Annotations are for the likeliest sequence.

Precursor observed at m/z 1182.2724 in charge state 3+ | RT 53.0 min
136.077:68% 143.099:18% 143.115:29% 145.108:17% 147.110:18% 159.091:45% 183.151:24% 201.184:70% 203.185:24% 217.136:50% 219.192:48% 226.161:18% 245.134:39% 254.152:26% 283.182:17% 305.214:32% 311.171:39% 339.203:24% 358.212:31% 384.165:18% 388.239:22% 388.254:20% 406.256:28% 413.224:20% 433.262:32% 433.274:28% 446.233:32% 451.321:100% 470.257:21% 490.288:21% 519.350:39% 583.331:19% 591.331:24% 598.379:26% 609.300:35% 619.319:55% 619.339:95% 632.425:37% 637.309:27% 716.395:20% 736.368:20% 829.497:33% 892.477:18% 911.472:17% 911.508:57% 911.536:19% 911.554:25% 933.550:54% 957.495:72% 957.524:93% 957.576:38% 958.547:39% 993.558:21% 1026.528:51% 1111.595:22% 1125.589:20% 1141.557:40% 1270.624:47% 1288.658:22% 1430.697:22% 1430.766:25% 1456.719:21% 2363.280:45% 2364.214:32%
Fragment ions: {"413.224": "y3 +HTR", "583.331": "y5 +LG", "911.508": "y9", "1026.528": "y10 +N(deam)", "1141.557": "y11 +D", "1270.624": "y12 +E", "433.274": "b1 +(itraq8)-Q", "490.288": "b2 +G", "619.339": "b3 +E", "716.395": "b4 +P", "957.524": "b6 +LQ", "1111.595": "b8 +PG", "1430.766": "b11 +VGY", "591.331": "a3", "254.152": "internal PGV", "311.171": "internal PGVG", "339.203": "internal PLQ", "136.077": "imm. Y", "159.091": "imm. W", "305.214": "tag ion"}
Possible identities:
#1 (itraq8)-QGEPLQPGVGYYVWPLWEDN(deam)GGLTLGHTR	0.90
Chemical formula: C156[13C]7H238N41[15N]O47
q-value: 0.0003
Order taken from the database: L5-Q6, P7-G8, V9-Y11, Y12-W17, G21-T24, L25-G26, H27-R29

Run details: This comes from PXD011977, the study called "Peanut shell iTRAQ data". The sample is from Arachis hypogaea. The sample: run type: fraction series; material: shell; extract: high-pH reversed-phase peptide fraction; itraq channels: mixed treatment conditions. The proteins underwent trypsin digestion. Data acquired on TripleTOF 5600.